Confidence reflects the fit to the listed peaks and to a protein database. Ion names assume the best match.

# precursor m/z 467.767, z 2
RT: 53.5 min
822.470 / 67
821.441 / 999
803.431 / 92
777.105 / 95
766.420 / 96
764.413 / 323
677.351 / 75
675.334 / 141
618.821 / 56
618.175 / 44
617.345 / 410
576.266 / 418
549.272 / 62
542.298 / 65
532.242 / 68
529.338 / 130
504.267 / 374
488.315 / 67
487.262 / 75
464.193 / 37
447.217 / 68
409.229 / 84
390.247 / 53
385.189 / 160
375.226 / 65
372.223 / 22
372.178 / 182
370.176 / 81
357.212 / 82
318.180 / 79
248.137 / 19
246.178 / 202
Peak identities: y3 +DIK (375.226); y4 +L (488.315); y5 +E (617.345); y6 +F (764.413); y7 +G (821.441); b3 +IGF (318.180); b4 +E (447.217); b6 +LD (675.334); y3-H2O (357.212); y7-H2O (803.431); b5-H2O (542.298)
Proposed peptide: IGFELDIK, 0.99
Theoretical neutral mass: 933.5171 Da | Explained intensity: 50% | Backbone bonds with an ion: 6 of 7 | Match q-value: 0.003 | Measured neutral mass: 933.519 Da | Cleavage: one end was not made by the enzyme | Residues the ladder does not order: I7-K8

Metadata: The origin of the sample is Flavobacterium johnsoniae. Sample details: medium: CYE medium. The proteins had been digested by trypsin. These spectra were measured on timsTOF Pro.